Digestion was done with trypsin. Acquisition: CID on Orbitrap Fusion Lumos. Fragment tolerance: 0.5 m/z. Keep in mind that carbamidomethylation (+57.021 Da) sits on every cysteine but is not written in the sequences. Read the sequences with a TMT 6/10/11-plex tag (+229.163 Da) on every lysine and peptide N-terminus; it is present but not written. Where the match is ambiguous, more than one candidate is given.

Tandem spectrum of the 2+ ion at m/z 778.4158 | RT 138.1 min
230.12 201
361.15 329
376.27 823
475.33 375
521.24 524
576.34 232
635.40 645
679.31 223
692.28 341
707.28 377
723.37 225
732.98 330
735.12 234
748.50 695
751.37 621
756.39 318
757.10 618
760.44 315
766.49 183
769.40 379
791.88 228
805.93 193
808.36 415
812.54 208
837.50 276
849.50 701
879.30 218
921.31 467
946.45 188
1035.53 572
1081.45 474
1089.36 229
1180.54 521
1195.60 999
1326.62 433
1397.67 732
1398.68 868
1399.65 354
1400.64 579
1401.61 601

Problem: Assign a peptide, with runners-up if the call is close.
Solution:
1) MCWTLCVK (99%)

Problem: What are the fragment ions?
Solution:
1195.60  y7
376.27  y1
849.50  y5
748.50  y4
635.40  y3
1035.53  y6
521.24  b2
1180.54  b7
1081.45  b6
921.31  b5
808.36  b4
769.40  p-H2O(2+)
707.28  b3
475.33  y2
361.15  b1
679.31  a3

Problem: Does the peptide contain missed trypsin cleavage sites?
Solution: None present.

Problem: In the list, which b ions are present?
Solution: b1, b2, b3, b4, b5, b6 and b7.

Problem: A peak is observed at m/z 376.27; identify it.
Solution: The m/z 376.27 peak is y1, meaning the last residue (K), charge 1+.